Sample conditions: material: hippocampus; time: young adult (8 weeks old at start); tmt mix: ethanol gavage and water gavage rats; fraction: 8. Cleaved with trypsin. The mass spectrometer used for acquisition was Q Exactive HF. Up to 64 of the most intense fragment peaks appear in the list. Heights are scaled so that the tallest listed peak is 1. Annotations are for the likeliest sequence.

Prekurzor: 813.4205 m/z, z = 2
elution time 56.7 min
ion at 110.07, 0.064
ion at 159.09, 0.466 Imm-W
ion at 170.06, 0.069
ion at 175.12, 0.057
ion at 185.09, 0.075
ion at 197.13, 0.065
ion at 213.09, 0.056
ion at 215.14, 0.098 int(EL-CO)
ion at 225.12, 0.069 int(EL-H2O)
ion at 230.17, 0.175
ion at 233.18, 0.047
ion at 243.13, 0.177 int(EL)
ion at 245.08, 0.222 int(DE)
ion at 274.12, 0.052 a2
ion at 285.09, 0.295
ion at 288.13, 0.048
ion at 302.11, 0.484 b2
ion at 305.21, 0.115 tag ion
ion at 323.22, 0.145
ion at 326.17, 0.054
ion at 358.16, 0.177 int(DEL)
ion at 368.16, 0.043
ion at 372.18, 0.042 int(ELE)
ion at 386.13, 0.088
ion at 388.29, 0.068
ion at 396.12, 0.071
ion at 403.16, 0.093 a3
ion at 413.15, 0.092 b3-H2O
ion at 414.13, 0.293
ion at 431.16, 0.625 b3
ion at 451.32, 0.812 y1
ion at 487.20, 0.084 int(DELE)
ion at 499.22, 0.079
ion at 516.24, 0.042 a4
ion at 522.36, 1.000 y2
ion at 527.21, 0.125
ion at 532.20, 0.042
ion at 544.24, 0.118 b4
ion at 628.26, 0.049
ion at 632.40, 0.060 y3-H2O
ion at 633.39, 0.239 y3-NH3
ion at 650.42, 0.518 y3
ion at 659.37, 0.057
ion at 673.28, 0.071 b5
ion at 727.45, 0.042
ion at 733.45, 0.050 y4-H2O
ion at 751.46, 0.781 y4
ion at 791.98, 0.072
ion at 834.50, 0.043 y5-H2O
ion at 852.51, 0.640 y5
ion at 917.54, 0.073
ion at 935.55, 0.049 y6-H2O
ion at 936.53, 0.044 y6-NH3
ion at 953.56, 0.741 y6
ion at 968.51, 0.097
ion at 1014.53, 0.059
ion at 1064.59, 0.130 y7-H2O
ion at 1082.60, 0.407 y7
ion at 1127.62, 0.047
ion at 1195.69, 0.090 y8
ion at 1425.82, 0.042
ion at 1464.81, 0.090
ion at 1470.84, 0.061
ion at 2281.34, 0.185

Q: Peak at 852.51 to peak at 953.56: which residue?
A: The interval measures 101.05 and matches threonine (T), residue mass 101.05.

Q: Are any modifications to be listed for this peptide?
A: Yes, modified as follows: a TMTpro tag on K11.

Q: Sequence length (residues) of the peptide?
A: Residues: 11.

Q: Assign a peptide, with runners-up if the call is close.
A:
1) WDELETTTQAK[TMTpro] [high, 99%]

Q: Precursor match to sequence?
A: Against the calculated m/z of 813.4207, the error is -0.3 ppm.

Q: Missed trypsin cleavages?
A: None were missed.